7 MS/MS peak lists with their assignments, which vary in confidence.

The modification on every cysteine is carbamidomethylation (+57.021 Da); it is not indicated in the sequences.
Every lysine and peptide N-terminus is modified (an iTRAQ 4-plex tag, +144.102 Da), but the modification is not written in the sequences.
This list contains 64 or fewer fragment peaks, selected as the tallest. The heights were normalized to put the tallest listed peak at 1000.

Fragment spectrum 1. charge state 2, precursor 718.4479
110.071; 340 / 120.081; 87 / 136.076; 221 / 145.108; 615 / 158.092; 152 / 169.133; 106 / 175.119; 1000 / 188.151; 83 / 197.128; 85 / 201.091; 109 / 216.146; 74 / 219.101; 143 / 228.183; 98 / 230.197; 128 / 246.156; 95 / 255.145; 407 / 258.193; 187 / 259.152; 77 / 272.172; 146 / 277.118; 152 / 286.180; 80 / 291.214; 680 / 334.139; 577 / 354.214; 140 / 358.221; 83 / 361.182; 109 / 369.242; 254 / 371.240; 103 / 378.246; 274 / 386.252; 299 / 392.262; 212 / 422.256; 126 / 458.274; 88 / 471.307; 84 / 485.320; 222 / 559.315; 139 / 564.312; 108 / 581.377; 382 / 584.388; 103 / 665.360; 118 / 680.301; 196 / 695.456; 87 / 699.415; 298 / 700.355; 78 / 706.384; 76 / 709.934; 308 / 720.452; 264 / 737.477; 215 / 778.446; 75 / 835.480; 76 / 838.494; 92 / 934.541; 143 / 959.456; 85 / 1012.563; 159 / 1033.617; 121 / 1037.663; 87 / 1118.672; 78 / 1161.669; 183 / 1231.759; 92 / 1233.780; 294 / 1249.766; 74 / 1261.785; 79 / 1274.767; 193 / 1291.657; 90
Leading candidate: LQVVDRPLPVR, 99%
Peak assignments:
- y1, 175.119
- intact tag, 145.108
- y5, 581.377
- precursor-17^2, 709.934
- b2, 386.252
- b5, 699.415
- a10, 1233.780
- y6-17, 720.452
- y6^2, 369.242
- b3, 485.320
- y6, 737.477
- b1, 258.193
- y10-17, 1161.669
- y1-17, 158.092
- y3-17, 354.214
- a1, 230.197
- y9-17, 1033.617
- y3, 371.240
- b4, 584.388
- b6-17, 838.494
- b10, 1261.785
- y7-17, 835.480

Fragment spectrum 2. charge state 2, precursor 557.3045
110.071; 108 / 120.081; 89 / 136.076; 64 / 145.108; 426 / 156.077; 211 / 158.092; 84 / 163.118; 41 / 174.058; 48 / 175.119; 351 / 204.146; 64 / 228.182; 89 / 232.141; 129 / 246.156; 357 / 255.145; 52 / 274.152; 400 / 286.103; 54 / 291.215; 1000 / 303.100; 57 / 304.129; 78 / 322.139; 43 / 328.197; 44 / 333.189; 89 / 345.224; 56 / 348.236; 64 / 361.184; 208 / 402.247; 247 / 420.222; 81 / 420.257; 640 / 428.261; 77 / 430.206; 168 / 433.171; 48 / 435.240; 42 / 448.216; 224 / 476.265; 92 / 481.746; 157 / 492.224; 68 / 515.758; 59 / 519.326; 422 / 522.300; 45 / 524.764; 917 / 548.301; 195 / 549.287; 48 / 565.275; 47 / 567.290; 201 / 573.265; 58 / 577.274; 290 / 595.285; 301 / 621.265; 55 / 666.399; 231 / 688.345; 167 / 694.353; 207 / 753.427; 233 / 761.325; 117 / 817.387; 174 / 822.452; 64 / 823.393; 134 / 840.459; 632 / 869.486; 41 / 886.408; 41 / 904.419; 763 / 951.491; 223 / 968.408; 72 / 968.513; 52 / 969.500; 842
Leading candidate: ESSFVEK, 99%
Peak assignments:
- y1, 291.215
- y2, 420.257
- y6, 840.459
- intact tag, 145.108
- y3, 519.326
- b1, 274.152
- a1, 246.156
- b4, 595.285
- b4-18, 577.274
- y2-18, 402.247
- y5, 753.427
- y4, 666.399
- b3, 448.216
- b2, 361.184
- b5, 694.353
- a4, 567.290
- precursor-18^2, 548.301
- b3-18, 430.206
- b6, 823.393
- a2, 333.189
- Imm-F, 120.081
- a3, 420.222
- internal-SSF-18, 304.129
- y6-18, 822.452
- internal-SSF, 322.139

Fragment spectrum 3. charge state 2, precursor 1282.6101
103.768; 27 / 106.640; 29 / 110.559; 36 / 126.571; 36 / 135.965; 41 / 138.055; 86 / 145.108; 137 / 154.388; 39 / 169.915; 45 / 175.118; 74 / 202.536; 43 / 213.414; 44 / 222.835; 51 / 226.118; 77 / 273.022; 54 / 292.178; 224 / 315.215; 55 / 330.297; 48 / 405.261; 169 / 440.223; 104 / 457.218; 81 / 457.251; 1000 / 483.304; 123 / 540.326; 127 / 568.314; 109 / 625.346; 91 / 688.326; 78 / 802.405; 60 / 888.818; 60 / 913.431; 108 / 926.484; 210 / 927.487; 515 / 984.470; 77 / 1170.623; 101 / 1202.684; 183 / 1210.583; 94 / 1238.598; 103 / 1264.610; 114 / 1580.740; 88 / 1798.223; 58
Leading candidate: FLYGCQAPTICFVYQDPQGR, 90%
Peak assignments:
- y4, 457.251
- b1, 292.178
- b2, 405.261
- intact tag, 145.108
- a3, 540.326
- b6, 913.431
- y4-17, 440.223
- b4, 625.346
- y13, 1580.740
- b7, 984.470
- internal-PQ, 226.118
- y1, 175.118

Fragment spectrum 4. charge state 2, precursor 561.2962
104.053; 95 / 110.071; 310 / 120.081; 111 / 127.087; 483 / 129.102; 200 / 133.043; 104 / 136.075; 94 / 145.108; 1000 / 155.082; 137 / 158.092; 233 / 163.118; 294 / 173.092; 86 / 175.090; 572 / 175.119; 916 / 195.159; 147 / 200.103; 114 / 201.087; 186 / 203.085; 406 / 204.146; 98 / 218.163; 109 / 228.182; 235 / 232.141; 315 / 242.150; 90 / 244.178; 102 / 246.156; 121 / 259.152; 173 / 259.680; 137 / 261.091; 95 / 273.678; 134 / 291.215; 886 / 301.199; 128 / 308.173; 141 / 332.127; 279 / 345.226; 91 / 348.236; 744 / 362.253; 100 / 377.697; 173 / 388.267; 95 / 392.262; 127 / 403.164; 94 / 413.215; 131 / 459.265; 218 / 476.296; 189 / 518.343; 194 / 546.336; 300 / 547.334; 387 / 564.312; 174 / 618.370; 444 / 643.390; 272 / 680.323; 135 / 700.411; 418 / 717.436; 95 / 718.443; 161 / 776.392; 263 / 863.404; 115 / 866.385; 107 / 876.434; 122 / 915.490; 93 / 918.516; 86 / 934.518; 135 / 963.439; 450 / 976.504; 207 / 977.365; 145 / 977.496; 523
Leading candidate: TAQAAAAMSR, 55% or SLGCGSAVAR, 5%
The evidence is split between these peptides.
Peak assignments for the first candidate:
- intact tag, 145.108
- y1, 175.119
- y1-17, 158.092
- y9, 876.434
- b1, 246.156
- a1, 218.163
- Imm-M, 104.053

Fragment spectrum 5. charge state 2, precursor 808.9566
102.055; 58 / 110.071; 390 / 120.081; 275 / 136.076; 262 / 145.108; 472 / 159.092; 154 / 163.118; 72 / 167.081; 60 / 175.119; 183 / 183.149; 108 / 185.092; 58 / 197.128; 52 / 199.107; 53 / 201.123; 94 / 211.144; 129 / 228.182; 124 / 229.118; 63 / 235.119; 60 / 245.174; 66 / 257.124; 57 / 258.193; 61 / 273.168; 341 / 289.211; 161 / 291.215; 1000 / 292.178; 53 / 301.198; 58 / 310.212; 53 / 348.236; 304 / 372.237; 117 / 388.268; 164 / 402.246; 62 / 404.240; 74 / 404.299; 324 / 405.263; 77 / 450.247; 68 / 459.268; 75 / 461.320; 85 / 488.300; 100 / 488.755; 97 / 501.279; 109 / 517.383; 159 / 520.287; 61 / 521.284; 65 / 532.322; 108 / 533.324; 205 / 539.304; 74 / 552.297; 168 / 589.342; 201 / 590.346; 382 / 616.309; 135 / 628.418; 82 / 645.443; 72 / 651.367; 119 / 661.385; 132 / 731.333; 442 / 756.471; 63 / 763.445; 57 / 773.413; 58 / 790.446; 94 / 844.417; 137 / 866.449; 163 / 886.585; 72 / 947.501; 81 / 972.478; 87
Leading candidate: QVEDDIQQLLK, 99%
Peak assignments:
- y1, 291.215
- intact tag, 145.108
- b5, 731.333
- b1, 273.168
- y2, 404.299
- y3, 517.383
- b6, 844.417
- b4, 616.309
- b2, 372.237
- b3, 501.279
- b7, 972.478
- y4-17, 628.418
- y6, 886.585
- y4, 645.443
- a1, 245.174
- y5-17, 756.471
- Imm-E, 102.055

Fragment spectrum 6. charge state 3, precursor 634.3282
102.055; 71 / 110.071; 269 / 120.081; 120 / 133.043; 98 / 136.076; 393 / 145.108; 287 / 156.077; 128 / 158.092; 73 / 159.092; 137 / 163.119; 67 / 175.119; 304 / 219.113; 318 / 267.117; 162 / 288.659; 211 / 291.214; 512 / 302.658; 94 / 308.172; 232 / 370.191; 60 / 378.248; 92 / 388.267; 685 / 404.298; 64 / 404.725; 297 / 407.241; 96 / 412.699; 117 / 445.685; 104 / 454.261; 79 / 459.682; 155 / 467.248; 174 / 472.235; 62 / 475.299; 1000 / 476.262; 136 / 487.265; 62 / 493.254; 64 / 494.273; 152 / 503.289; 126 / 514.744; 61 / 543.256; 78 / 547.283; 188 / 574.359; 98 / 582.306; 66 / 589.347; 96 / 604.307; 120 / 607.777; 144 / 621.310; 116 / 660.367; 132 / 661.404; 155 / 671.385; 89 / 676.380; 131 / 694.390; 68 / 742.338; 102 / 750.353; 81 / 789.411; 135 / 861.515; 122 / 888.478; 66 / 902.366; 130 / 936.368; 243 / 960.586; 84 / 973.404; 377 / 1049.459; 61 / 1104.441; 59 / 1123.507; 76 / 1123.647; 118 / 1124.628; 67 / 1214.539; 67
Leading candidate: GHQHYGFGGEIWPK, 99%
Peak assignments:
- y2, 388.267
- y1, 291.214
- Imm-Y, 136.076
- intact tag, 145.108
- Imm-H, 110.071
- b3, 467.248
- b10^2, 607.777
- Imm-W, 159.092
- Imm-F, 120.081
- b4, 604.307
- b6^2, 412.699
- b4^2, 302.658
- b9^2, 543.256
- Imm-E, 102.055
- b10, 1214.539
- b8^2, 514.744

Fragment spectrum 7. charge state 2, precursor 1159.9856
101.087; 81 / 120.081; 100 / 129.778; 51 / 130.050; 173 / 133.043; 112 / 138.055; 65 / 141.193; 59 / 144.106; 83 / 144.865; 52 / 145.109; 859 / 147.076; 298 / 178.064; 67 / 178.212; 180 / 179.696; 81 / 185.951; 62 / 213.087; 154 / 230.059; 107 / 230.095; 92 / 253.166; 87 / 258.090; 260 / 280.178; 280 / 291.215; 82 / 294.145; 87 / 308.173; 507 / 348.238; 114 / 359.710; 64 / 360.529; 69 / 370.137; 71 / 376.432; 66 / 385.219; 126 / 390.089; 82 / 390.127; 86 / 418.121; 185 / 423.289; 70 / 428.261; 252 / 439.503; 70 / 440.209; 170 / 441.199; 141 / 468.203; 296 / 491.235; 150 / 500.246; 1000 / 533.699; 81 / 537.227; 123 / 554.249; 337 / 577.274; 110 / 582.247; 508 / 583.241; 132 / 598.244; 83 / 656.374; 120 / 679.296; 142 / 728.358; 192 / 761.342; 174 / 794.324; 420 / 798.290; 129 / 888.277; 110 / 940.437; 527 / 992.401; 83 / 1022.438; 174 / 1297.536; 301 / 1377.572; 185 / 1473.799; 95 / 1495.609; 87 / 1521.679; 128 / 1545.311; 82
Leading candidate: YCNPDLDLRDDPCCSFQ, 99%
Peak assignments:
- internal-DLRD, 500.246
- intact tag, 145.109
- b3, 582.247
- b1, 308.173
- b5, 794.324
- a3, 554.249
- y10, 1297.536
- y1, 147.076
- b2, 468.203
- a1, 280.178
- internal-PCC, 418.121
- b7, 1022.438
- b11^2, 761.342
- y1-17, 130.050
- a2, 440.209
- b4, 679.296
- internal-PDLD, 441.199
- y6, 798.290
- b11, 1521.679
- internal-DLR, 385.219
- Imm-C(cam), 133.043
- Imm-F, 120.081
- y2, 294.145

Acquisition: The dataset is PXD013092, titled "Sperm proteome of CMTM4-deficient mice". Sample source (organism): Mus musculus. Sample details: material: sperm; itraq mix: Cmtm4 knockout and wild type. The enzyme used for digestion was trypsin. Spectra from Q Exactive.